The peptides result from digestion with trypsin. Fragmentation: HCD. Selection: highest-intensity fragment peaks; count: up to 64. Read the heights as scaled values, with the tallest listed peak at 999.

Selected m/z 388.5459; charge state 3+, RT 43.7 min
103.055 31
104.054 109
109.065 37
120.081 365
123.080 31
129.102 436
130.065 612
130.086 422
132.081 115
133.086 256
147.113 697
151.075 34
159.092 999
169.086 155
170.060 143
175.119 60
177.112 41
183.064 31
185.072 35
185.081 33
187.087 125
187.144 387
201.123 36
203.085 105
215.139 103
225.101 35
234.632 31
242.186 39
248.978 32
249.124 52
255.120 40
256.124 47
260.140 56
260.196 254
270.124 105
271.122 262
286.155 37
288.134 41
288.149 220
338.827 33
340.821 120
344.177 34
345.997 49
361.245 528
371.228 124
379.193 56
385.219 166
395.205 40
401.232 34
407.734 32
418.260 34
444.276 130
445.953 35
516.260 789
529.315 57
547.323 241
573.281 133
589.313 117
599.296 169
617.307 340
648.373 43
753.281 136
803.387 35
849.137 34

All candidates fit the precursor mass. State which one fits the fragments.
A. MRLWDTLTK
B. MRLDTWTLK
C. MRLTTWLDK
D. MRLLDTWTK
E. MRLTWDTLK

B (MRLDTWTLK).

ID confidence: 0.99
Peak assignments: immonium W = 159.092, b4 = 516.260, y1 = 147.113, y3 = 361.245, y1-H2O = 129.102, y1-NH3 = 130.086, internal TL-CO = 187.144, b5 = 617.307, b2-NH3 = 271.122, y2 = 260.196, y4 = 547.323, b2 = 288.149, b5-H2O = 599.296, internal RLD = 385.219, a5 = 589.313, immonium M = 104.054, internal TW-H2O = 270.124, internal TL = 215.139, y4-H2O = 529.315, internal TW-CO = 260.140, y5 = 648.373, internal TW = 288.134, y2-H2O = 242.186, b3++ = 201.123, b6 = 803.387, b3 = 401.232